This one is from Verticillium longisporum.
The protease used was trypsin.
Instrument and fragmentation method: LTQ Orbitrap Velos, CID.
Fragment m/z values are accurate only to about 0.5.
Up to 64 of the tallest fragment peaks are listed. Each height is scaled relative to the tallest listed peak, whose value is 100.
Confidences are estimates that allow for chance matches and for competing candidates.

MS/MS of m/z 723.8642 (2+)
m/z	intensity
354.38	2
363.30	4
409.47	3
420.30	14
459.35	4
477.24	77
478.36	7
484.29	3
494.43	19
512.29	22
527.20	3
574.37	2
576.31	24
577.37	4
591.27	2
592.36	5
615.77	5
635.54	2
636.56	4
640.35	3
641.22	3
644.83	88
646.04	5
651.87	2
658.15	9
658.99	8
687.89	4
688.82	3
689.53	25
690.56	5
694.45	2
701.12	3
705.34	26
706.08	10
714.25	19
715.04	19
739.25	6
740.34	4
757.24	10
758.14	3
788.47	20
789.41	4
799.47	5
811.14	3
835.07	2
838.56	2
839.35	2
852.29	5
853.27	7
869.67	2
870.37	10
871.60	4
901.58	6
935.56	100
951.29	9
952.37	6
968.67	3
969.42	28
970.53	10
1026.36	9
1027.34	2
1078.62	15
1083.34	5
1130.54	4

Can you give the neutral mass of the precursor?
1445.714 Da, found by subtracting 1.00728 from the m/z and multiplying the difference by 2.

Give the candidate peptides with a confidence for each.
GTPLE[+14.0157]PSDQVFSR, fairly confident

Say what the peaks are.
y(3) (409.47); a(5) (484.29); b(5)-H2O (494.43); b(5) (512.29); y(5) (636.56); y(11) 2+ (644.83); y(7) (838.56); y(8) (935.56); y(9) (1078.62)